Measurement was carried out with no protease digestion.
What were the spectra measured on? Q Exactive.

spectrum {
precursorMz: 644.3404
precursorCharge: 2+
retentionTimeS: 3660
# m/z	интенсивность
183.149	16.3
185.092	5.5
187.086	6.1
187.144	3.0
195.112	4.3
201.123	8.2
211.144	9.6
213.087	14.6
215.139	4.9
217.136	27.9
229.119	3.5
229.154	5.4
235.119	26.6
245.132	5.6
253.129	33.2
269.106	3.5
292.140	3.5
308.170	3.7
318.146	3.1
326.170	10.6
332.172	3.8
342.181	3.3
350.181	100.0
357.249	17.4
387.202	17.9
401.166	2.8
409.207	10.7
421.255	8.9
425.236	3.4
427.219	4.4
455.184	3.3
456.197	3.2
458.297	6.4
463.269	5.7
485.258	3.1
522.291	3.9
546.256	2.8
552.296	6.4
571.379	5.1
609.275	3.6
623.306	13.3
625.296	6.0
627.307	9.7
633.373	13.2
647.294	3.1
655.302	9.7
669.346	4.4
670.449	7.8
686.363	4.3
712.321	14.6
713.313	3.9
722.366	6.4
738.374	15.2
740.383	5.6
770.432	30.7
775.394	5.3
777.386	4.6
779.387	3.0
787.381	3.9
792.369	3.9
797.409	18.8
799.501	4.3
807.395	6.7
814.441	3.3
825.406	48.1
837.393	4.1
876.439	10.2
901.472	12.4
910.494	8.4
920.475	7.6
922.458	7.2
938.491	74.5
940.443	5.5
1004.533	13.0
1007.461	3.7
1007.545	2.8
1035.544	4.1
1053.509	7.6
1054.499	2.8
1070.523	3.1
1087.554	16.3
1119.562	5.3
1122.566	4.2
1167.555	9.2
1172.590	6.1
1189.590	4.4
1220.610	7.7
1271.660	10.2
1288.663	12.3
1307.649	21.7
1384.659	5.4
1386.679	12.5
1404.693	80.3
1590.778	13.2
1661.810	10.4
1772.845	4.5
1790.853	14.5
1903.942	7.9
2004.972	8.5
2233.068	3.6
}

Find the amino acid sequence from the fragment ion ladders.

Precursor at m/z 644.3404 and 2+, hence neutral mass 1286.666 Da.

Take water plus a proton (19.018) as the start and read the y series from the C-terminus:
y2 253.129: +234.111 = a gap that may be A + Y, or F + S, or H + P (this step gives no order)
y3 350.181: +97.052 = P
y4 463.269: +113.088 = L/I
y6 633.373: +170.104 = a gap that may be A + V, or G + L/I (this step gives no order)
y7 770.432: +137.059 = H
y8 901.472: +131.040 = M
y9 1087.554: +186.082 = W
End of the y ladder to MH+: 200.12 = a gap that may be L/I + S, or T + V (this step gives no order)

b ladder, starting at 1.007 for a proton, read from the N-terminus:
b2 201.123: +200.116 = a gap that may be L/I + S, or T + V (this step gives no order)
b3 387.202: +186.079 = W
b5 655.302: +268.100 = a gap that may be H + M (this step gives no order)
b6 712.321: +57.019 = G
b7 825.406: +113.085 = L/I
b8 938.491: +113.085 = L/I
b9 1035.544: +97.053 = P
Interval from the last b ion to the full peptide (MH+ less H2O): 234.12 = a gap that may be A + Y, or F + S, or H + P (this step gives no order)

The steps fix <gap 200.116>WMHGLLP<gap 234.111>, where a mass stands for residues that they leave open. Mass does not tell L from I, so L stands for either.

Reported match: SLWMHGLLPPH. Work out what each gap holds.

- SL: calculated 200.116, observed 200.116
- PH: calculated 234.112, observed 234.111
Whole peptide: calculated 1286.659 Da, measured 1286.666.

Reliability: 99%
Marked peaks: 201.123 [b2] | 235.119 [y2-H2O] | 253.129 [y2] | 308.170 [internal-HGL] | 332.172 [y3-H2O] | 350.181 [y3] | 387.202 [b3] | 421.255 [internal-HGLL] | 455.184 [internal-WMH] | 463.269 [y4] | 627.307 [a5] | 633.373 [y6] | 655.302 [b5] | 712.321 [b6] | 770.432 [y7] | 797.409 [a7] | 807.395 [b7-H2O] | 825.406 [b7] | 901.472 [y8] | 910.494 [a8] | 920.475 [b8-H2O] | 938.491 [b8] | 1007.545 [a9] | 1035.544 [b9] | 1087.554 [y9]